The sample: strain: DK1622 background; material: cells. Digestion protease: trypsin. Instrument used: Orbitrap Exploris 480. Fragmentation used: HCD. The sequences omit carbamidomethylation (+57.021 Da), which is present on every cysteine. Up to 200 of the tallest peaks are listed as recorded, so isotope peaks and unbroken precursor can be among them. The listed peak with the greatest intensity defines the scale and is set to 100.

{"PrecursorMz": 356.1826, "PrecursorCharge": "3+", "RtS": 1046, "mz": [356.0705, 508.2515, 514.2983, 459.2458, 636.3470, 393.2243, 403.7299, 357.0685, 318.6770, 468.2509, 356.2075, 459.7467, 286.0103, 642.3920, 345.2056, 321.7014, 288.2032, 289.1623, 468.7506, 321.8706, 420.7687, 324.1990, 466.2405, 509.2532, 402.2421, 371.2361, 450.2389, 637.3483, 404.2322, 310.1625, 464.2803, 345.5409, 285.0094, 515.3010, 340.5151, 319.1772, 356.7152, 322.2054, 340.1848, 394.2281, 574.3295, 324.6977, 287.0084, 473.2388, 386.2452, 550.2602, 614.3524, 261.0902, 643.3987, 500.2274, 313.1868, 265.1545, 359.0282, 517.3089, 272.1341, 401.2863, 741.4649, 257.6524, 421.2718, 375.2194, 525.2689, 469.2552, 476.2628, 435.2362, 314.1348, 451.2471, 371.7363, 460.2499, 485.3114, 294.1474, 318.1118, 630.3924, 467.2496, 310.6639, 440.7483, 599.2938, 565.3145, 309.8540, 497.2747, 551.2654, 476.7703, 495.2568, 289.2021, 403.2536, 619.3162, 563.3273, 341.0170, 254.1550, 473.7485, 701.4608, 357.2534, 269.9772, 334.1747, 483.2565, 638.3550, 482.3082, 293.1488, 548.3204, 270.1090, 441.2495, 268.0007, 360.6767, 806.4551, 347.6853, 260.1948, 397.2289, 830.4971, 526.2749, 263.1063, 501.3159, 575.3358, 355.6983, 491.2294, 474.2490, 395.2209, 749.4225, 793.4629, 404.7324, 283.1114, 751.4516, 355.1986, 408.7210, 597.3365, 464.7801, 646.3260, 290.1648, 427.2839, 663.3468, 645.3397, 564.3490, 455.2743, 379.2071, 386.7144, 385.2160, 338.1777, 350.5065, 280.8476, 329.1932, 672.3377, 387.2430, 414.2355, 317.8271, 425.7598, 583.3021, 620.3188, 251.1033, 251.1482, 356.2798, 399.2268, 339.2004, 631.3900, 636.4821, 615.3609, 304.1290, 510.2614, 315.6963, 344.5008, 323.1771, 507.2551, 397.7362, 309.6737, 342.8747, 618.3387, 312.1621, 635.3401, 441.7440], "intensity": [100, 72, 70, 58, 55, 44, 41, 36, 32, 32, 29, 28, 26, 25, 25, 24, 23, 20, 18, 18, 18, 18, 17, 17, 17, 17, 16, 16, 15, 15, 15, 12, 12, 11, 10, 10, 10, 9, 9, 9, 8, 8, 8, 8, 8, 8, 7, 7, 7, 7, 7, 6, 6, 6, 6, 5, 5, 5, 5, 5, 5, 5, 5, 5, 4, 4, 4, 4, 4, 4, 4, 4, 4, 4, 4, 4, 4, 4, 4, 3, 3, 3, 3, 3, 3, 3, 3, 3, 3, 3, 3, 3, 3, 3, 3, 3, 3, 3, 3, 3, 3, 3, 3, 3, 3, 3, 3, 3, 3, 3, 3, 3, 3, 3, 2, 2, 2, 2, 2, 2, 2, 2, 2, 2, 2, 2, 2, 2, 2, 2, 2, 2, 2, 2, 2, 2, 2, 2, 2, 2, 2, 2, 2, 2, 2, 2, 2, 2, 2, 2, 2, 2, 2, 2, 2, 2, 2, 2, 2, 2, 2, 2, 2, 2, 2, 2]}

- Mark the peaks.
  y3 +FAR	393.2243
y4 +D	508.2515
y5 +K	636.3470
y5 2+	318.6770
y6 2+ +I	375.2194
y7 +G	806.4551
y7 2+	403.7299
y8 2+ +E	468.2509
b2 +ME	261.0902
b3 +G	318.1118
y4-NH3	491.2294
y5-H2O	618.3387
y5-NH3	619.3162
y5-H2O 2+	309.6737
y5-NH3 2+	310.1625
y7-NH3 2+	395.2209
y8-H2O 2+	459.2458
p-NH3 3+	350.5065
internal GIKD	414.2355
y5-NH3 2+ isotope	310.6639
y5 2+ isotope	319.1772
y3 isotope	394.2281
y7 2+ isotope	404.2322
y7 2+ 2nd isotope	404.7324
y8-H2O 2+ isotope	459.7467
y8-H2O 2+ 2nd isotope	460.2499
y8 2+ isotope	468.7506
y8 2+ 2nd isotope	469.2552
y4 isotope	509.2532
y4 2nd isotope	510.2614
y5-NH3 isotope	620.3188
y5 isotope	637.3483
y5 2nd isotope	638.3550

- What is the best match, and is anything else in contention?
  MEGIKDFAR (99%)

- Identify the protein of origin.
  Fatty acid desaturase family protein (MXAN_6306, Q1CYU2), residues 138 to 146.

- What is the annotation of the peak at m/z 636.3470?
  The annotation at m/z 636.3470 is y5, which stands for the last 5 residues (KDFAR), charge 1+.

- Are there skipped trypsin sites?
  1 (after K5).

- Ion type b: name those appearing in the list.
  b2 and b3.